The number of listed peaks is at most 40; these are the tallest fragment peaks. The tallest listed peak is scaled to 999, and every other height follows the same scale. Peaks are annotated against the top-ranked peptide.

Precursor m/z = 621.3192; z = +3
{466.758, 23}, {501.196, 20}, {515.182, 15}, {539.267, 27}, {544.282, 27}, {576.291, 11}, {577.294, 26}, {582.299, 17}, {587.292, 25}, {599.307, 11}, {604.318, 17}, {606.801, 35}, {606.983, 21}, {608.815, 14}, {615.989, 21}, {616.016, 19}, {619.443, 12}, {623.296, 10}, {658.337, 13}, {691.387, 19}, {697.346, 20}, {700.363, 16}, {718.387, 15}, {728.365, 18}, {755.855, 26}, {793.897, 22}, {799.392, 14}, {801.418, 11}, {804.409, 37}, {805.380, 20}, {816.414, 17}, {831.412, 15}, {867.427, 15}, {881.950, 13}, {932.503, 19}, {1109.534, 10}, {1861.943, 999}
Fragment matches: y4+ at 576.291, y6+ +DL at 804.409, y7+ +K at 932.503, y7++ at 466.758, y14++ at 881.950, b5+ at 599.307, b6+ +T at 700.363, b7+ +T at 801.418, b10++ +EKD at 587.292, b5-NH3+ at 582.299, b12-NH3++ at 728.365, precursor+ at 1861.943
Call: VVRDETTEKDLWWGK, probable
Molecular formula: C84H128N22O26; Precursor mass error: -0.7 ppm; Backbone bonds with an ion: 8 of 14; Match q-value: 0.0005; Neutral mass: 1860.936 Da

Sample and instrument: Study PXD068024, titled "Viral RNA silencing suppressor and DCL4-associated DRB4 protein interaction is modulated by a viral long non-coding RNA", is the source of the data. The sample comes from Nicotiana benthamiana. The sample: material: leaf; treatment: TurboID-EYFP-p14 (bait); extract: streptavidin enrichment of biotinylated proteins; dose: 200 µM biotin; time: 40 h post-infiltration plus 6 h biotin; method: timsTOF Pro 2, DDA. Protease: trypsin.